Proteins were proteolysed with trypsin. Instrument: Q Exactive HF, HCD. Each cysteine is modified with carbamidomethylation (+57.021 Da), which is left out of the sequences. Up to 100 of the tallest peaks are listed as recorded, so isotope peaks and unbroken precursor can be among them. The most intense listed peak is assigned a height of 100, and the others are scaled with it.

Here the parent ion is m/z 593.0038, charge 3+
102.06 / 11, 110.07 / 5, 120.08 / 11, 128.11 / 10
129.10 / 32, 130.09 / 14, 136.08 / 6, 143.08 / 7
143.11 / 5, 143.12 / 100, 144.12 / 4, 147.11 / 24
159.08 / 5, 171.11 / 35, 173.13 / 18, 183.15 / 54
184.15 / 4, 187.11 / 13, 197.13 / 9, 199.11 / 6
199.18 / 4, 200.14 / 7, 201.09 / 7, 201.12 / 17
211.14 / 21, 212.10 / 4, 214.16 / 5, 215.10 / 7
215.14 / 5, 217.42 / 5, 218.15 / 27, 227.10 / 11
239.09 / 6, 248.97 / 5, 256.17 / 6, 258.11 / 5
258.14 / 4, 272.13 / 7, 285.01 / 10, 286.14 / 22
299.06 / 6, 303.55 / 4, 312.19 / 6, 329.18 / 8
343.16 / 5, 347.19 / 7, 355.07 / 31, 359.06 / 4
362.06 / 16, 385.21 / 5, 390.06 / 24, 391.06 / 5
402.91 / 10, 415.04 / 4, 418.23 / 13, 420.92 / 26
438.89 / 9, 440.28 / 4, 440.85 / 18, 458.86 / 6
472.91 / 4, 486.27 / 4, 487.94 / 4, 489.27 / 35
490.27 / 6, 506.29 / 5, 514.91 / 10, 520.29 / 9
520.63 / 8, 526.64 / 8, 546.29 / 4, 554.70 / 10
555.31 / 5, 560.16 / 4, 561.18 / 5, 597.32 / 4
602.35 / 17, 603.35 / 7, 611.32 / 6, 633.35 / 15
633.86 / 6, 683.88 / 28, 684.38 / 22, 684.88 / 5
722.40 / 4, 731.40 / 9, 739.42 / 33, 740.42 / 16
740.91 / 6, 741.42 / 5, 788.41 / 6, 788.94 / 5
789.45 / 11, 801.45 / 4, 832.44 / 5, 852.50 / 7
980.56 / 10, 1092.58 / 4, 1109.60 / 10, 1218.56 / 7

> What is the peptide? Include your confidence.
VTPLTGVEQLPRPNQK
Estimated confidence: 99%

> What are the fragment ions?
147.11: y1; 486.27: y4; 739.42: y6; 852.50: y7; 980.56: y8; 1109.60: y9; 555.31: y9²⁺; 633.35: y11²⁺; 683.88: y12²⁺; 788.94: y14²⁺; 201.12: b2; 129.10: y1-H2O; 130.09: y1-NH3; 258.14: y2-NH3; 722.40: y6-NH3; 1092.58: y9-NH3; 173.13: a2; 102.06: immonium E; 633.86: y11²⁺ M+1; 684.38: y12²⁺ M+1; 684.88: y12²⁺ M+2; 740.42: y6 M+1

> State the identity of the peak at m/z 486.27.
m/z 486.27 corresponds to y4, i.e. the last 4 residues (PNQK), charge 1+.

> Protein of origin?
60S ribosomal protein L36 (H312_00297, A0A059F5K2), residues 15 to 30.

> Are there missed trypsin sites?
It has none.

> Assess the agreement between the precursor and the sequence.
The computed m/z is 593.0037; the error is therefore +0.1 ppm.